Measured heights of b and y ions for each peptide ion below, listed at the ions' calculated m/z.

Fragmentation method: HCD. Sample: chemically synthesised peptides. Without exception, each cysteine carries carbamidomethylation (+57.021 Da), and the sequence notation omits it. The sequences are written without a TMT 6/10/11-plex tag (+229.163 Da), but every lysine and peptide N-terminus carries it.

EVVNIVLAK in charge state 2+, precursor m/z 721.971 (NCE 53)
mass=359.2128, height=100 [b(1)];
mass=376.2757, height=10 [y(1)];
mass=447.3128, height=8 [y(2)];
mass=458.2812, height=39 [b(2)];
mass=557.3496, height=18 [b(3)];
mass=560.3969, height=3 [y(3)];
mass=659.4653, height=1 [y(4)];
mass=671.3926, height=21 [b(4)];
mass=784.4766, height=2 [b(5)]

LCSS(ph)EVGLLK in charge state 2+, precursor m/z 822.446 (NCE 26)
mass=343.2543, height=55 [b(1)];
mass=376.2757, height=100 [y(1)];
mass=489.3598, height=39 [y(2)];
mass=503.2849, height=26 [b(2)];
mass=590.3170, height=11 [b(3)];
mass=602.4438, height=10 [y(3)];
mass=659.4653, height=56 [y(4)];
mass=886.3579, height=6 [b(5)];
mass=985.4263, height=15 [b(6)];
mass=1042.4478, height=4 [b(7)];
mass=1141.6067, height=3 [y(8)];
mass=1155.5319, height=8 [b(8)];
mass=1268.6160, height=12 [b(9)];
mass=1301.6373, height=5 [y(9)]

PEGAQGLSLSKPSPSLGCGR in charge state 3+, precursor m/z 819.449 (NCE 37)
mass=175.1190, height=34 [y(1)];
mass=232.1404, height=6 [y(2)];
mass=449.1925, height=10 [y(4)];
mass=456.2656, height=28 [b(2)];
mass=513.2870, height=10 [b(3)];
mass=562.2766, height=6 [y(5)];
mass=584.3242, height=18 [b(4)];
mass=644.3557, height=13 [y(10) 2+];
mass=687.8717, height=10 [y(11) 2+];
mass=712.3827, height=18 [b(5)];
mass=744.4137, height=11 [y(12) 2+];
mass=746.3614, height=20 [y(7)];
mass=763.9507, height=54 [b(11) 2+];
mass=769.4042, height=30 [b(6)];
mass=787.9297, height=37 [y(13) 2+];
mass=833.3934, height=10 [y(8)];
mass=844.4717, height=4 [y(14) 2+];
mass=855.9932, height=11 [b(13) 2+];
mass=872.9825, height=7 [y(15) 2+];
mass=882.4882, height=14 [b(7)];
mass=930.4462, height=100 [y(9)];
mass=937.0118, height=7 [y(16) 2+];
mass=948.0356, height=6 [b(15) 2+];
mass=969.5203, height=17 [b(8)];
mass=972.5303, height=8 [y(17) 2+];
mass=1001.0411, height=17 [y(18) 2+];
mass=1004.5776, height=6 [b(16) 2+];
mass=1033.0884, height=4 [b(17) 2+];
mass=1065.5624, height=8 [y(19) 2+];
mass=1082.6044, height=10 [b(9)];
mass=1141.6144, height=30 [b(19) 2+];
mass=1169.6364, height=13 [b(10)];
mass=1287.7041, height=4 [y(10)];
mass=1374.7361, height=8 [y(11)];
mass=1574.8522, height=7 [y(13)]

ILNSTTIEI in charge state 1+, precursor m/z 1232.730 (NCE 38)
mass=343.2543, height=100 [b(1)];
mass=456.3383, height=54 [b(2)];
mass=570.3813, height=42 [b(3)];
mass=657.4133, height=27 [b(4)];
mass=758.4610, height=30 [b(5)];
mass=859.5087, height=24 [b(6)];
mass=972.5927, height=7 [b(7)];
mass=1101.6353, height=5 [b(8)]

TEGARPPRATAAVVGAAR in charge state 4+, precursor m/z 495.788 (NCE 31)
mass=175.1190, height=60 [y(1)];
mass=372.7137, height=80 [b(5) 2+];
mass=374.2146, height=100 [y(4)];
mass=460.2605, height=40 [b(2)];
mass=473.2831, height=80 [y(5)];
mass=503.2896, height=20 [b(13) 3+];
mass=507.6305, height=100 [y(16) 3+];
mass=536.3124, height=20 [b(14) 3+];
mass=555.3196, height=40 [b(15) 3+];
mass=578.9986, height=60 [b(16) 3+];
mass=602.6776, height=60 [b(17) 3+];
mass=618.8622, height=100 [y(13) 2+]

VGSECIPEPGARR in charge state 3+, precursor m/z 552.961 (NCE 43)
mass=175.1190, height=62 [y(1)];
mass=230.1430, height=2 [y(4) 2+];
mass=278.6693, height=76 [y(5) 2+];
mass=329.2386, height=20 [b(1)];
mass=331.2201, height=1 [y(2)];
mass=343.1906, height=2 [y(6) 2+];
mass=386.2601, height=20 [b(2)];
mass=391.7170, height=17 [y(7) 2+];
mass=402.2572, height=1 [y(3)];
mass=448.2591, height=1 [y(8) 2+];
mass=459.2786, height=6 [y(4)];
mass=473.2921, height=42 [b(3)];
mass=528.2744, height=1 [y(9) 2+];
mass=556.3314, height=44 [y(5)];
mass=602.3347, height=100 [b(4)];
mass=664.8224, height=2 [y(12) 2+];
mass=685.3740, height=4 [y(6)];
mass=762.3654, height=57 [b(5)];
mass=782.4268, height=21 [y(7)];
mass=875.4494, height=7 [b(6)];
mass=1101.5448, height=1 [b(8)]

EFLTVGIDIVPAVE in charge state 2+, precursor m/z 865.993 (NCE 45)
mass=148.0604, height=24 [y(1)];
mass=247.1288, height=35 [y(2)];
mass=318.1660, height=3 [y(3)];
mass=359.2128, height=71 [b(1)];
mass=415.2187, height=15 [y(4)];
mass=506.2812, height=90 [b(2)];
mass=619.3653, height=84 [b(3)];
mass=720.4130, height=100 [b(4)];
mass=819.4814, height=26 [b(5)];
mass=876.5028, height=58 [b(6)];
mass=989.5869, height=7 [b(7)];
mass=1104.6139, height=40 [b(8)]

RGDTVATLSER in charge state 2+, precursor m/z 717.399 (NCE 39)
mass=175.1190, height=100 [y(1)];
mass=304.1616, height=10 [y(2)];
mass=379.7216, height=5 [b(5) 2+];
mass=386.2713, height=10 [b(1)];
mass=391.1936, height=7 [y(3)];
mass=415.2401, height=16 [b(6) 2+];
mass=465.7639, height=12 [b(7) 2+];
mass=504.2776, height=4 [y(4)];
mass=558.3197, height=23 [b(3)];
mass=605.3253, height=6 [y(5)];
mass=630.3433, height=7 [b(10) 2+];
mass=659.3674, height=8 [b(4)];
mass=676.3624, height=7 [y(6)];
mass=775.4308, height=7 [y(7)];
mass=829.4730, height=10 [b(6)];
mass=876.4785, height=14 [y(8)];
mass=991.5055, height=7 [y(9)];
mass=1048.5270, height=11 [y(10)]

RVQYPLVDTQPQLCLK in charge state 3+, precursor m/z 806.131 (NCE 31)
mass=376.2757, height=32 [y(1)];
mass=386.2713, height=2 [b(1)];
mass=388.7345, height=3 [b(4) 2+];
mass=437.2608, height=6 [b(5) 2+];
mass=445.7702, height=2 [y(5) 2+];
mass=489.3598, height=19 [y(2)];
mass=493.8029, height=14 [b(6) 2+];
mass=494.2966, height=64 [y(6) 2+];
mass=543.3371, height=14 [b(7) 2+];
mass=600.8505, height=56 [b(8) 2+];
mass=613.3983, height=2 [b(3)];
mass=649.3904, height=47 [y(3)];
mass=651.3744, height=22 [b(9) 2+];
mass=715.4037, height=72 [b(10) 2+];
mass=715.8974, height=62 [y(10) 2+];
mass=762.4745, height=36 [y(4)];
mass=763.9301, height=2 [b(11) 2+];
mass=772.4394, height=2 [y(11) 2+];
mass=776.4617, height=9 [b(4)];
mass=827.9594, height=18 [b(12) 2+];
mass=873.5144, height=6 [b(5)];
mass=884.5014, height=9 [b(13) 2+];
mass=890.5331, height=10 [y(5)];
mass=964.5167, height=4 [b(14) 2+];
mass=966.5267, height=2 [y(14) 2+];
mass=986.5984, height=7 [b(6)];
mass=987.5859, height=100 [y(6)];
mass=1085.6669, height=7 [b(7)];
mass=1115.6444, height=3 [y(7)];
mass=1200.6938, height=16 [b(8)];
mass=1216.6921, height=8 [y(8)];
mass=1301.7415, height=10 [b(9)];
mass=1331.7190, height=4 [y(9)];
mass=1429.8000, height=26 [b(10)];
mass=1430.7875, height=25 [y(10)]

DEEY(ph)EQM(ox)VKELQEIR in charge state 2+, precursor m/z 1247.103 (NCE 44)
mass=175.1190, height=53 [y(1)];
mass=288.2030, height=58 [y(2)];
mass=345.1971, height=100 [b(1)];
mass=417.2456, height=10 [y(3)];
mass=474.2397, height=46 [b(2)];
mass=545.3042, height=13 [y(4)];
mass=572.8480, height=2 [y(7) 2+];
mass=603.2823, height=58 [b(3)];
mass=622.3822, height=2 [y(8) 2+];
mass=658.3882, height=35 [y(5)];
mass=787.4308, height=11 [y(6)];
mass=824.4505, height=1 [y(11) 2+];
mass=846.3120, height=14 [b(4)];
mass=975.3546, height=13 [b(5)];
mass=1103.4132, height=9 [b(6)];
mass=1144.6887, height=8 [y(7)];
mass=1243.7572, height=5 [y(8)]

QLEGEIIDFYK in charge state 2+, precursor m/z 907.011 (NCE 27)
mass=358.2288, height=45 [b(1)];
mass=376.2757, height=51 [y(1)];
mass=471.3128, height=26 [b(2)];
mass=539.3391, height=17 [y(2)];
mass=600.3555, height=42 [b(3)];
mass=657.3769, height=11 [b(4)];
mass=686.4075, height=100 [y(3)];
mass=786.4195, height=26 [b(5)];
mass=801.4344, height=30 [y(4)];
mass=899.5035, height=38 [b(6)];
mass=914.5185, height=25 [y(5)];
mass=1012.5876, height=21 [b(7)];
mass=1027.6025, height=18 [y(6)];
mass=1127.6146, height=63 [b(8)];
mass=1213.6666, height=20 [y(8)];
mass=1437.7463, height=13 [b(10)];
mass=1455.7932, height=11 [y(10)]

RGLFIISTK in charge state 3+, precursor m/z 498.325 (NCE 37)
mass=193.6393, height=2 [b(1) 2+];
mass=222.1500, height=4 [b(2) 2+];
mass=239.1653, height=1 [y(2) 2+];
mass=278.6920, height=5 [b(3) 2+];
mass=282.6814, height=1 [y(3) 2+];
mass=352.2263, height=45 [b(4) 2+];
mass=376.2757, height=32 [y(1)];
mass=386.2713, height=3 [b(1)];
mass=395.7654, height=3 [y(5) 2+];
mass=408.7683, height=46 [b(5) 2+];
mass=465.3103, height=21 [b(6) 2+];
mass=477.3234, height=38 [y(2)];
mass=508.8264, height=8 [b(7) 2+];
mass=556.3768, height=4 [b(3)];
mass=559.3502, height=1 [b(8) 2+];
mass=564.3555, height=100 [y(3)];
mass=677.4395, height=32 [y(4)];
mass=703.4453, height=22 [b(4)];
mass=790.5236, height=4 [y(5)];
mass=816.5293, height=18 [b(5)];
mass=929.6134, height=3 [b(6)];
mass=1016.6454, height=1 [b(7)]

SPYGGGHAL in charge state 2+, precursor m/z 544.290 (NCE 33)
mass=132.1019, height=1 [y(1)];
mass=203.1390, height=4 [y(2)];
mass=317.2022, height=6 [b(1)];
mass=340.1979, height=5 [y(3)];
mass=397.2194, height=3 [y(4)];
mass=443.2245, height=100 [b(7) 2+];
mass=478.7430, height=40 [b(8) 2+];
mass=511.2623, height=2 [y(6)];
mass=577.3184, height=3 [b(3)];
mass=634.3398, height=3 [b(4)];
mass=691.3613, height=6 [b(5)];
mass=748.3827, height=53 [b(6)];
mass=771.3784, height=3 [y(8)];
mass=885.4417, height=3 [b(7)]

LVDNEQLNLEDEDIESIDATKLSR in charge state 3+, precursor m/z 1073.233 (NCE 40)
mass=175.1190, height=23 [y(1)];
mass=262.1510, height=10 [y(2)];
mass=343.2543, height=74 [b(1)];
mass=366.7501, height=2 [y(4) 2+];
mass=375.2350, height=10 [y(3)];
mass=417.2740, height=4 [y(5) 2+];
mass=442.3227, height=55 [b(2)];
mass=452.7925, height=47 [y(6) 2+];
mass=510.3060, height=4 [y(7) 2+];
mass=557.3496, height=100 [b(3)];
mass=566.8480, height=2 [y(8) 2+];
mass=610.3640, height=12 [y(9) 2+];
mass=671.3926, height=65 [b(4)];
mass=674.8853, height=5 [y(10) 2+];
mass=731.4274, height=13 [y(11) 2+];
mass=732.4929, height=7 [y(4)];
mass=788.9408, height=2 [y(12) 2+];
mass=800.4351, height=81 [b(5)];
mass=833.5406, height=8 [y(5)];
mass=853.4621, height=4 [y(13) 2+];
mass=904.5778, height=69 [y(6)];
mass=928.4937, height=99 [b(6)];
mass=1019.6047, height=24 [y(7)];
mass=1041.5778, height=29 [b(7)];
mass=1132.6887, height=9 [y(8)];
mass=1155.6207, height=32 [b(8)];
mass=1219.7208, height=32 [y(9)];
mass=1268.7048, height=7 [b(9)];
mass=1348.7633, height=27 [y(10)];
mass=1397.7474, height=3 [b(10)];
mass=1461.8474, height=15 [y(11)];
mass=1512.7743, height=3 [b(11)];
mass=1576.8744, height=8 [y(12)];
mass=1705.9170, height=7 [y(13)];
mass=1756.8439, height=3 [b(13)];
mass=1820.9438, height=6 [y(14)];
mass=1949.9865, height=3 [y(15)]